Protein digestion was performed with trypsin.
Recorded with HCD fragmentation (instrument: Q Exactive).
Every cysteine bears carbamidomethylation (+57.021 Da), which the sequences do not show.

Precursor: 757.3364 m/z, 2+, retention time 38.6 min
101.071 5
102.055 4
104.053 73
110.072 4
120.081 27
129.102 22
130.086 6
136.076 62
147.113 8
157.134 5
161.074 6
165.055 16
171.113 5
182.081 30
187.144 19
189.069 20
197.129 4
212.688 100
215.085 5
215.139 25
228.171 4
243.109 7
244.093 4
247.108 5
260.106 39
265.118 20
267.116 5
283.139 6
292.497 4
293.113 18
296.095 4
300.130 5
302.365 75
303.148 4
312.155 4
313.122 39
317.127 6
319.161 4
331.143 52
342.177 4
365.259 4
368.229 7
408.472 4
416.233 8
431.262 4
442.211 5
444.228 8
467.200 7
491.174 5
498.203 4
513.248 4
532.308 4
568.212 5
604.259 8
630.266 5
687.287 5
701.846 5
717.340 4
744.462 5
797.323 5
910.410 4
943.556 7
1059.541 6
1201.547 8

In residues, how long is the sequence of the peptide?
Number of residues: 16.

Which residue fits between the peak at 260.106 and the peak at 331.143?
They sit 71.037 apart, and that matches alanine (A) (residue mass 71.037).

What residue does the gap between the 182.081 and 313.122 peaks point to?
Gap: 131.041 | Match: methionine (M) | Residue mass: 131.040

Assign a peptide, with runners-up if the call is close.
GMAAICIGGGQGGAMY
Estimated confidence: 0.99

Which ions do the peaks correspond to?
immonium Q 101.071, immonium M 104.053, immonium Y 136.076, a2 161.074, internal IG 171.113, y1 182.081, b2 189.069, internal GGQ 243.109, b3 260.106, internal GGGQ 300.130, a4 303.148, y2 313.122, internal GGAM 317.127, b4 331.143, a5 416.233, b5 444.228, y5 498.203, b6 604.259, b7 717.340, y9 797.323, y10 910.410, b14 1201.547

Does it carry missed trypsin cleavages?
No, none.

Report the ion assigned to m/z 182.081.
The ion observed at m/z 182.081 is y1. It represents the last residue (Y), charge 1+.

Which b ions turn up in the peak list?
b2, b3, b4, b5, b6, b7 and b14.

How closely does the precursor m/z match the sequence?
The m/z calculates to 757.3334, so the error is +3.9 ppm.